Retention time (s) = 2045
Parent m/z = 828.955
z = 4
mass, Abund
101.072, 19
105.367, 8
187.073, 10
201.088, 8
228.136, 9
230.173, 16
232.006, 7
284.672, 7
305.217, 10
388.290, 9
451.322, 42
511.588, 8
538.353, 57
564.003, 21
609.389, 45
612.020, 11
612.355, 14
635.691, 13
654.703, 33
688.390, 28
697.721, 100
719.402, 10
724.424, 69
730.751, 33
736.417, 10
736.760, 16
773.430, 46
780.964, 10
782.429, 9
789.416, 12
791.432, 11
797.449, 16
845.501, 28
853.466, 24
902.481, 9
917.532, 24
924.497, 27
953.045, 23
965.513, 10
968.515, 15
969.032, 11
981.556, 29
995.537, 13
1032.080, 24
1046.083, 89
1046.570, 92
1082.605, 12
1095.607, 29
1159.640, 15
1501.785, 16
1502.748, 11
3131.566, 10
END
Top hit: (tmtpro)-REEK(tmtpro)PGAALESGAGEVQAAEDASK(tmtpro) [very high, 99%]
Mods: a TMTpro tag on the N-terminus, a TMTpro tag on K4 and a TMTpro tag on K24; Elemental formula: C122[13C]21H237N33[15N]6O49; Matched intensity: 70%; Cleavages seen: 15 of 23; Protein match: APC membrane recruitment protein 2 (Amer2, Q8CCJ4); Species: Mus musculus; Neutral mass: 3311.791 Da; Order taken from the database: R1-E3, K4-L9, S11-G12
Ion assignments:
y1: 451.322
y2: 538.353
y3: 609.389
y4: 724.424
y5: 853.466
y6: 924.497
y7: 995.537
b3: 719.402
b9^2: 780.964
b10^2: 845.501
b10^3: 564.003
b12^2: 917.532
b12^3: 612.020
b13^2: 953.045
b13^3: 635.691
b14^2: 981.556
b14^3: 654.703
b15^2: 1046.083
b15^3: 697.721
b16^2: 1095.607
b16^3: 730.751
b17^2: 1159.640
b17^3: 773.430
int. GE: 187.073
int. AE: 201.088
int. VQ: 228.136
Imm-Q: 101.072
tag ion: 305.217
b12^3+i: 612.355

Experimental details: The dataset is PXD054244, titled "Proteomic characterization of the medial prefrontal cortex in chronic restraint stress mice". The sample derives from Mus musculus. Recorded for this sample: material: medial prefrontal cortex. enzyme=trypsin. These spectra were measured on Orbitrap Fusion Lumos.